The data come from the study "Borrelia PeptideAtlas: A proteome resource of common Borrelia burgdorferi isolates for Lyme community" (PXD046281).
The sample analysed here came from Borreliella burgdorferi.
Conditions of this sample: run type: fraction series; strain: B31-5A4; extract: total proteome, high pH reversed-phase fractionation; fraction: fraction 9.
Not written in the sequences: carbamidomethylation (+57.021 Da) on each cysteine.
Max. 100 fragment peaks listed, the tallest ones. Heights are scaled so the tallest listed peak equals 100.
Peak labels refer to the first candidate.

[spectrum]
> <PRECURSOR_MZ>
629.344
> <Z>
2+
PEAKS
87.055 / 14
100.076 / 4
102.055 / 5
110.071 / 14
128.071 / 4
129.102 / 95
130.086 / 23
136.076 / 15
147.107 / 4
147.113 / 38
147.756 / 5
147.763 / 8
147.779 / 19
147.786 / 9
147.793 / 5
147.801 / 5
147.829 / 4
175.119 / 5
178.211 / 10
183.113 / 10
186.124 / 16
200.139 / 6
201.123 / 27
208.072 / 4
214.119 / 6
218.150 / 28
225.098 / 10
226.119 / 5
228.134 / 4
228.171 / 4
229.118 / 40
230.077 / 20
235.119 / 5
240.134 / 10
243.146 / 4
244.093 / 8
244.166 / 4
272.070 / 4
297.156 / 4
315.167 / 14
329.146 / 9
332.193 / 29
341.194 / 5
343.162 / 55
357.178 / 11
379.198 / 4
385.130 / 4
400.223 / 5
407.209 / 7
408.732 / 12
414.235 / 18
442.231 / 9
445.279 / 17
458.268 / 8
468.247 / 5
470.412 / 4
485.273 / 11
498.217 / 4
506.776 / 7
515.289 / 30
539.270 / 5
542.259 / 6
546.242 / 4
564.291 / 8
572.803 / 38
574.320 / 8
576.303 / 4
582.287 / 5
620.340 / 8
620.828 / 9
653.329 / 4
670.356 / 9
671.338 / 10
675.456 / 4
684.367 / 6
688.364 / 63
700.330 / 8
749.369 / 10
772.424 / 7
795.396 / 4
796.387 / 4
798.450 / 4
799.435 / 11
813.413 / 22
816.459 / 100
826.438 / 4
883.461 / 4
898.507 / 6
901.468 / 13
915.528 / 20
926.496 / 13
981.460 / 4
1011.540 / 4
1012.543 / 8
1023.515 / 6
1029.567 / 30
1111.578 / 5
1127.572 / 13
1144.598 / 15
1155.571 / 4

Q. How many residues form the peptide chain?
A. Residues: 11.

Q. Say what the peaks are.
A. 147.113 -> y_1, 218.150 -> y_2, 332.193 -> y_3, 445.279 -> y_4, 574.320 -> y_5, 688.364 -> y_6, 816.459 -> y_7, 408.732 -> y_7²⁺, 915.528 -> y_8, 458.268 -> y_8²⁺, 1029.567 -> y_9, 515.289 -> y_9²⁺, 1144.598 -> y_10, 572.803 -> y_10²⁺, 229.118 -> b_2, 343.162 -> b_3, 442.231 -> b_4, 684.367 -> b_6, 813.413 -> b_7, 407.209 -> b_7²⁺, 926.496 -> b_8, 1111.578 -> b_10, 129.102 -> y_1-H2O, 130.086 -> y_1-NH3, 200.139 -> y_2-H2O, 670.356 -> y_6-H2O, 671.338 -> y_6-NH3, 798.450 -> y_7-H2O, 799.435 -> y_7-NH3, 400.223 -> y_7-NH3²⁺, 898.507 -> y_8-NH3, 1012.543 -> y_9-NH3, 506.776 -> y_9-NH3²⁺, 1127.572 -> y_10-NH3, 564.291 -> y_10-NH3²⁺, 795.396 -> b_7-H2O, 796.387 -> b_7-NH3, 1023.515 -> b_9-NH3, 201.123 -> a_2, 315.167 -> a_3, 414.235 -> a_4, 620.340 -> precursor-H2O²⁺, 620.828 -> precursor-NH3²⁺, 186.124 -> NV-CO internal, 214.119 -> NV internal, 228.134 -> LN internal, 228.171 -> VK internal, 230.077 -> N[Deamidated]N internal, 243.146 -> KN internal, 244.093 -> NE internal, 329.146 -> N[Deamidated]NV internal, 357.178 -> NEL internal, 485.273 -> KNEL internal, 87.055 -> imm(N), 102.055 -> imm(E)

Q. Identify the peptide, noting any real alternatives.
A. IN[Deamidated]NVKNELNAK
Confidence in the match: 99%

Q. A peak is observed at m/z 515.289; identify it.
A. The peak at m/z 515.289 belongs to y_9²⁺, i.e. the last 9 residues (NVKNELNAK), charge 2+.